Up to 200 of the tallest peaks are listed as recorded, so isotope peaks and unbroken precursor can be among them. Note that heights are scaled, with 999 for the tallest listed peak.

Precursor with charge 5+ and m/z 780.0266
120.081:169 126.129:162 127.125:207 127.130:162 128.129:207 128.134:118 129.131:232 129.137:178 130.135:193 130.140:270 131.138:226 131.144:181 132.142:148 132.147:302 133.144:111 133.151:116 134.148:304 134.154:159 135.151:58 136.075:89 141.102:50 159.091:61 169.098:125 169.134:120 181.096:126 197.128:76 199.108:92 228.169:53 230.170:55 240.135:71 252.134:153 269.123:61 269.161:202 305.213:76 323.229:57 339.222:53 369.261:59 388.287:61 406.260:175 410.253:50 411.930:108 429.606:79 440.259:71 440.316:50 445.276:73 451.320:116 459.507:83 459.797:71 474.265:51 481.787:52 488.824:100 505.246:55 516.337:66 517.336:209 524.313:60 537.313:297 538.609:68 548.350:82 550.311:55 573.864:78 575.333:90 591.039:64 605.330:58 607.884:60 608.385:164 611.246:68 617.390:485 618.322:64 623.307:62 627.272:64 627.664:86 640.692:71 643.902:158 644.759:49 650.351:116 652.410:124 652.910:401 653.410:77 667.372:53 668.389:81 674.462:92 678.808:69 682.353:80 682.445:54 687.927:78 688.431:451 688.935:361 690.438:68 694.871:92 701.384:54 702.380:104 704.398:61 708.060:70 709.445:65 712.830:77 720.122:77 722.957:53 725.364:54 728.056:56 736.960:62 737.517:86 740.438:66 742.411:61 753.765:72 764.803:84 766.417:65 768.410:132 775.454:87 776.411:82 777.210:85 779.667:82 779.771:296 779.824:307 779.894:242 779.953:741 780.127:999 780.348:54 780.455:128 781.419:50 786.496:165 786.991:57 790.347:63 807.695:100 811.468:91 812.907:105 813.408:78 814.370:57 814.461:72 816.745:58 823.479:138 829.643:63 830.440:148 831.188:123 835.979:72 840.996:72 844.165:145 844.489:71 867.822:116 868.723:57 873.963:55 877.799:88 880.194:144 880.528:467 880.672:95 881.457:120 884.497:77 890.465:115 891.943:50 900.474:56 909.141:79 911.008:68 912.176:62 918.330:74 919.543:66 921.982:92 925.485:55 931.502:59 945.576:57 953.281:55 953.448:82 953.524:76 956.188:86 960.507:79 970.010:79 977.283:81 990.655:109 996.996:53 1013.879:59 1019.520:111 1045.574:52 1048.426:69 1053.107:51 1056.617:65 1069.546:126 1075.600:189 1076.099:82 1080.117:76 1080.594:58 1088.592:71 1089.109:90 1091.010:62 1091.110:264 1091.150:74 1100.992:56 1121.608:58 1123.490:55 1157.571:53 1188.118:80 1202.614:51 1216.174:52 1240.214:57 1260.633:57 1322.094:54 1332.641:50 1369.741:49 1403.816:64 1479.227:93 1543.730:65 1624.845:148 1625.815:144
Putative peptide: (+304.21)-K(+304.21)PAAGLSAAPVPTAPAAGAPLM(+15.99)DFGNDFVPPAPR (confidence 90%)
Modified residues: a TMTpro tag on the N-terminus, a TMTpro tag on K1 and oxidation on M22
Formula: C165[13C]14H281N41[15N]4O49S
Calculated mass: 3895.0952 Da
Matched intensity: 32%
Bond coverage: 11 of 33
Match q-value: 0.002
From protein: Reticulon-4 (RTN4, Q9NQC3)
Protein positions: 58-91
Organism: Homo sapiens
What each peak is: [(120.081, "immonium F"), (126.129, "reporter"), (127.125, "reporter"), (127.130, "reporter"), (128.129, "reporter"), (128.134, "reporter"), (129.131, "reporter"), (129.137, "reporter"), (130.135, "reporter"), (130.140, "reporter"), (131.138, "reporter"), (131.144, "reporter"), (132.142, "reporter"), (132.147, "reporter"), (133.144, "reporter"), (133.151, "reporter"), (134.148, "reporter"), (134.154, "reporter"), (135.151, "reporter"), (240.135, "internal PAA"), (269.161, "y5++"), (305.213, "whole tag"), (369.261, "b1++"), (440.259, "y4"), (488.824, "b4++"), (517.336, "b5++"), (537.313, "y5"), (608.385, "b7-H2O++"), (617.390, "b7++"), (643.902, "b8-H2O++"), (652.910, "b8++"), (653.410, "b8++ isotope"), (688.431, "b9++"), (688.935, "b9++ isotope"), (736.960, "b10++"), (737.517, "b1"), (766.417, "y7-NH3"), (786.496, "b11++"), (881.457, "y8-NH3"), (1069.546, "y10")]

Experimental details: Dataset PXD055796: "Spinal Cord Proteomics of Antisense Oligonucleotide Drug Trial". The material is from Homo sapiens. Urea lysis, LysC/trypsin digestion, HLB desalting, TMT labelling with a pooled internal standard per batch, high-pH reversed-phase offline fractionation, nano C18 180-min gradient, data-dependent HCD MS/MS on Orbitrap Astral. Sample details: run type: fraction series; material: spinal cord tissue; extract: high-pH reversed-phase peptide fraction; fraction: 24. Proteolysis was carried out with trypsin. Mass spectrometer Orbitrap Astral, fragmentation HCD.